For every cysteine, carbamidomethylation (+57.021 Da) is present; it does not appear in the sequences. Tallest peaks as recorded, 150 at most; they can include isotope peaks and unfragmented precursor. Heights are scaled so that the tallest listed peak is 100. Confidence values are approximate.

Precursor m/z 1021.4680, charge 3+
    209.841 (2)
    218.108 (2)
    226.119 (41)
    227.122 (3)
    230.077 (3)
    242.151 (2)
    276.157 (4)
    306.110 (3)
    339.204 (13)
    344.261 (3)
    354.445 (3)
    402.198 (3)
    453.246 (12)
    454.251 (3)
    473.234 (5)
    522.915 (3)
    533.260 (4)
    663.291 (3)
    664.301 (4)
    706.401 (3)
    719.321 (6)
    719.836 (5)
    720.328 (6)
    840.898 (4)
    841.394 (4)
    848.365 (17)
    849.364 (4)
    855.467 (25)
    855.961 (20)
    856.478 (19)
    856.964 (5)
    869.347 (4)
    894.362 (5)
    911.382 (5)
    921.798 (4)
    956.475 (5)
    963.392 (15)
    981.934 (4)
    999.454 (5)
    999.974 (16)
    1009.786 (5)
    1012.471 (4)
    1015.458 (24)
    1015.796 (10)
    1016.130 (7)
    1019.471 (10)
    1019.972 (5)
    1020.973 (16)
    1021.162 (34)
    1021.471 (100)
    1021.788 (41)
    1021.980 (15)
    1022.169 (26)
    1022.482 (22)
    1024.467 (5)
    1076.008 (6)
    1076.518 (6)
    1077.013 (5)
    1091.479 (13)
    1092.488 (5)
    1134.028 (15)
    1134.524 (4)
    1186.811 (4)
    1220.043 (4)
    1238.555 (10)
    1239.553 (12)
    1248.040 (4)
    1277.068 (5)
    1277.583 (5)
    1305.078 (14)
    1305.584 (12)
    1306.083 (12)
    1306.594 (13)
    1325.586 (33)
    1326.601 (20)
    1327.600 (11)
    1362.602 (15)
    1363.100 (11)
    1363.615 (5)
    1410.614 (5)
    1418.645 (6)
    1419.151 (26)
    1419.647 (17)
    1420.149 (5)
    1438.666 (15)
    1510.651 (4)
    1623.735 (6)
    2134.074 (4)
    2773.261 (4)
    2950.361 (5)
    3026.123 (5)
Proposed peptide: PQLNGGGGDDLGANDELISFKDEGEQEEK at M+1 (prob. 0.90)
PTMs: none
Molecular formula: C127H197N35O53
Theoretical neutral mass: 3060.3796 Da
Protein: Transcription factor 7-like 2 (TCF7L2, Q9NQB0)
Protein positions: 2-30
Taxon: Homo sapiens
Observed mass: 3061.382 Da (M+1 peak)
Stretches of unproven order: P1-Q2, G7-D10, G12-D15, G24-E25, Q26-E27, E28-K29
Annotated peaks:
m/z 226.12: b2
m/z 1325.59: y11
m/z 1419.15: y27(2+) M+1
m/z 1015.46: precursor-NH3(3+)
m/z 848.37: y7
m/z 1419.65: y27(2+) M+2
m/z 963.39: y8
m/z 1438.67: y12
m/z 1305.08: y25(2+)
m/z 339.20: b3
m/z 1306.59: y25(2+) M+3
m/z 1091.48: y9
m/z 1306.08: y25(2+) M+2
m/z 1239.55: y23-NH3(2+)
m/z 1305.58: y25(2+) M+1
m/z 453.25: b4
m/z 1015.80: precursor-NH3(3+) M+1
m/z 1019.47: y18(2+)
m/z 1238.56: y10
m/z 1016.13: precursor-NH3(3+) M+2
m/z 1076.52: y19(2+) M+1
m/z 1418.65: y27(2+)
m/z 719.32: y6
m/z 1623.74: b17
m/z 720.33: y6 M+1
m/z 1076.01: y19(2+)
m/z 1420.15: y27(2+) M+3
m/z 1024.47: b11
m/z 1019.97: y18(2+) M+1
m/z 719.84: y12(2+)
m/z 894.36: b10-NH3
m/z 1092.49: y9 M+1
m/z 1077.01: y19(2+) M+2
m/z 911.38: b10
m/z 1510.65: b16
m/z 276.16: y2
m/z 533.26: y4
m/z 981.93: y17-H2O(2+)
m/z 1248.04: y23(2+)
m/z 840.90: y14(2+)
m/z 849.36: y7 M+1
m/z 841.39: y14(2+) M+1
m/z 664.30: b8-NH3
m/z 454.25: b4 M+1
m/z 663.29: y11(2+)
m/z 227.12: b2 M+1
m/z 230.08: internal ND
m/z 242.15: internal QL

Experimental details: The sample originates from Homo sapiens. Sample conditions: strain: U2OS; treatment: hydroxyurea; time: 2 h; extract: His10-SUMO-2 conjugate purification (denaturing). The proteins underwent trypsin digestion. Fragmentation used: HCD.